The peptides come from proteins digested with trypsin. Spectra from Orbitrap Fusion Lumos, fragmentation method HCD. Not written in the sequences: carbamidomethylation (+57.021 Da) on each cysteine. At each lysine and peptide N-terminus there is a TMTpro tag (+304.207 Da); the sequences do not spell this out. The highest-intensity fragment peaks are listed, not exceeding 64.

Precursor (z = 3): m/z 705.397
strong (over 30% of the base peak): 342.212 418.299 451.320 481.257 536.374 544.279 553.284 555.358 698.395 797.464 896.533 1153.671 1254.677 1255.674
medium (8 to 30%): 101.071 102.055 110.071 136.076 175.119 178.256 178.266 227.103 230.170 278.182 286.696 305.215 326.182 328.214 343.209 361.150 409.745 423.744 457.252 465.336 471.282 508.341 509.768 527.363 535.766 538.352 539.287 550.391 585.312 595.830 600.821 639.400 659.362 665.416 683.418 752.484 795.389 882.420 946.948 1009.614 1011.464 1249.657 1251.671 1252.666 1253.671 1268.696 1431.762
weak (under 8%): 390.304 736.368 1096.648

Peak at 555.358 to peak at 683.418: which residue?
Gap of 128.060 observed, consistent with residue mass 128.059 for glutamine (Q).

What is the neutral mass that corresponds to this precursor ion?
2113.169 Da, which is the difference m/z − 1.00728 multiplied by 3.

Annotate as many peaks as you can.
175.119 [y1 +R]; 343.209 [y3 +PA]; 457.252 [y4 +N]; 585.312 [y5 +Q]; 698.395 [y6 +I]; 797.464 [y7 +V]; 896.533 [y8 +V]; 1009.614 [y9 +I]; 1096.648 [y10 +S]; 1153.671 [y11 +G]; 1268.696 [y12 +D]; 1431.762 [y13 +Y]; 418.299 [b1 +L]; 555.358 [b2 +H]; 278.182 [b2++]; 683.418 [b3 +Q]; 342.212 [b3++]; 423.744 [b4++ +Y]; 481.257 [b5++ +D]; 509.768 [b6++ +G]; 553.284 [b7++ +S]; 659.362 [b9++ +IV]; 326.182 [y3-NH3]; 1251.671 [y12-NH3]; 544.279 [b7-H2O++]; 600.821 [b8-H2O++]; 390.304 [a1]; 527.363 [a2]; 101.071 [Imm-Q]; 110.071 [Imm-H]; 136.076 [Imm-Y]; 305.215 [intact tag]

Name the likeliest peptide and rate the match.
LHQYDGSIVVIQNPAR
Probability: 99%
Could also be: none in contention

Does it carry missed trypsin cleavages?
There are none.